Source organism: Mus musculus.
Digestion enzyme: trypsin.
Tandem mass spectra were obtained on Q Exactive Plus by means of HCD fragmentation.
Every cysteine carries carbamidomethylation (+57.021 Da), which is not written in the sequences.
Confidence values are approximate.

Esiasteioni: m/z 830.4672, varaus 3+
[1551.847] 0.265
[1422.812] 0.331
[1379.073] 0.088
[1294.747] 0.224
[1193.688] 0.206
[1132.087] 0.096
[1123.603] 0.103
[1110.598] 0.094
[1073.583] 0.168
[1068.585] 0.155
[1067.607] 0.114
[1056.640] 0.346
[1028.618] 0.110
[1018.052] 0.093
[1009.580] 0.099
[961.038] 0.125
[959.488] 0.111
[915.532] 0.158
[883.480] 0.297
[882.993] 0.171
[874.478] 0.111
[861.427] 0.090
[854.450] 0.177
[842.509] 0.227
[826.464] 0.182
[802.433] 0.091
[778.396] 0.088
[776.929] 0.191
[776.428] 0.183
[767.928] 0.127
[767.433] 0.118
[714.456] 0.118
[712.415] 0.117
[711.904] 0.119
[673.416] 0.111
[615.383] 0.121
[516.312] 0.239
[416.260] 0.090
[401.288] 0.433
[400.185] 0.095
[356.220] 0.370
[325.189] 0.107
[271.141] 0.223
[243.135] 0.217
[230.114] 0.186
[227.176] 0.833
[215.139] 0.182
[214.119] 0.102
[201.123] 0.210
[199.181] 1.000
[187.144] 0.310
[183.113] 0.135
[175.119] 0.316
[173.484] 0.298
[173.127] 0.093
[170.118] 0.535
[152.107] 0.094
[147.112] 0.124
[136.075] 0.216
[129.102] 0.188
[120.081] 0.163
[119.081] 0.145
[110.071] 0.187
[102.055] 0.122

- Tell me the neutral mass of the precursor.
  It is 2488.380 Da, since (m/z − 1.00728) × 3 gives that value.

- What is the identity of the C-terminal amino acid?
  Arginine, i.e. R.

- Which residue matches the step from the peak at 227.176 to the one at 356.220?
  A residue mass of 129.043, that of glutamate (E), matches the observed gap of 129.044.

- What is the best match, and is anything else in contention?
  ILEVNGVNVEGATHK(+86.04)QVVDLIR - 0.90

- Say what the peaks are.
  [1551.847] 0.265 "y13"
[1422.812] 0.331 "y12"
[1379.073] 0.088 "unknown"
[1294.747] 0.224 "y10"
[1193.688] 0.206 "y9"
[1132.087] 0.096 "unknown"
[1123.603] 0.103 "y20-NH3^2"
[1110.598] 0.094 "unknown"
[1073.583] 0.168 "unknown"
[1068.585] 0.155 "unknown"
[1067.607] 0.114 "unknown"
[1056.640] 0.346 "y8"
[1028.618] 0.110 "unknown"
[1018.052] 0.093 "y18^2"
[1009.580] 0.099 "unknown"
[961.038] 0.125 "y17^2"
[959.488] 0.111 "unknown"
[915.532] 0.158 "unknown"
[883.480] 0.297 "unknown"
[882.993] 0.171 "y15^2"
[874.478] 0.111 "y15-NH3^2"
[861.427] 0.090 "unknown"
[854.450] 0.177 "unknown"
[842.509] 0.227 "y7"
[826.464] 0.182 "unknown"
[802.433] 0.091 "unknown"
[778.396] 0.088 "unknown"
[776.929] 0.191 "y13^2 M+1"
[776.428] 0.183 "y13^2"
[767.928] 0.127 "y13-H2O^2 M+1"
[767.433] 0.118 "y13-H2O^2"
[714.456] 0.118 "y6"
[712.415] 0.117 "unknown"
[711.904] 0.119 "y12^2"
[673.416] 0.111 "unknown"
[615.383] 0.121 "y5"
[516.312] 0.239 "y4"
[416.260] 0.090 "unknown"
[401.288] 0.433 "y3"
[400.185] 0.095 "EVNG internal"
[356.220] 0.370 "b3"
[325.189] 0.107 "unknown"
[271.141] 0.223 "VNG internal"
[243.135] 0.217 "LE internal"
[230.114] 0.186 "GAT internal"
[227.176] 0.833 "b2"
[215.139] 0.182 "LE-CO internal"
[214.119] 0.102 "VN internal"
[201.123] 0.210 "unknown"
[199.181] 1.000 "a2"
[187.144] 0.310 "unknown"
[183.113] 0.135 "unknown"
[175.119] 0.316 "y1"
[173.484] 0.298 "unknown"
[173.127] 0.093 "unknown"
[170.118] 0.535 "unknown"
[152.107] 0.094 "unknown"
[147.112] 0.124 "unknown"
[136.075] 0.216 "unknown"
[129.102] 0.188 "unknown"
[120.081] 0.163 "unknown"
[119.081] 0.145 "unknown"
[110.071] 0.187 "imm(H)"
[102.055] 0.122 "imm(E)"

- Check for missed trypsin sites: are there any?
  Zero.

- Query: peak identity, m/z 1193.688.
  The identity of the m/z 1193.688 peak is y9: the last 9 residues (HKQVVDLIR), charge 1+.

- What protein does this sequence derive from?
  Sorting nexin-27 (Snx27, Q3UHD6), residues 99 to 120.